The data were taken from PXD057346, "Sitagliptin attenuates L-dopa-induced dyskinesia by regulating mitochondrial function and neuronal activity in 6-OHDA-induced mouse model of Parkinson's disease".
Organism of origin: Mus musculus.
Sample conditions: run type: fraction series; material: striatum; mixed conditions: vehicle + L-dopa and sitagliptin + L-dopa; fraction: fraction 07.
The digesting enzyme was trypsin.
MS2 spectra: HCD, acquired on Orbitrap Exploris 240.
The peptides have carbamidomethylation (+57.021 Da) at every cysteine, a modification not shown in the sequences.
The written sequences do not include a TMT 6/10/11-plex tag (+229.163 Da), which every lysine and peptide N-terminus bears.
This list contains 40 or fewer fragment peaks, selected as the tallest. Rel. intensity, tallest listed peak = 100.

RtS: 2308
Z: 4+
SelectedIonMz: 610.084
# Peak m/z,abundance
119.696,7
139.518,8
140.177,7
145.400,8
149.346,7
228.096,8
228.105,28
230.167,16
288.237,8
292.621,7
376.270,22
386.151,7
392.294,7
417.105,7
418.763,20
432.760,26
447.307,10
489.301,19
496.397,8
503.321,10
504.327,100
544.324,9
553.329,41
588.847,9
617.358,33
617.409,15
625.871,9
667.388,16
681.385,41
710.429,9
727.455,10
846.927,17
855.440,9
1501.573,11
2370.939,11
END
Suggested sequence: REIVHIQAGQCGNQIGAK, probability 0.50; else REIVHLQAGQCGNQIGAK, probability 0.50
I/L variants: identical fragment masses.
Neutral mass: 2436.307 Da
What each peak is (first sequence):
504.33 y3
553.33 b7++
681.39 b10++
617.36 b9++
432.76 b5++
376.27 y1
489.30 b6++
846.93 b13++
230.17 cleaved tag
617.41 y4
447.31 y2
727.46 b4
710.43 b4-NH3
544.32 b7-H2O++
588.85 b8++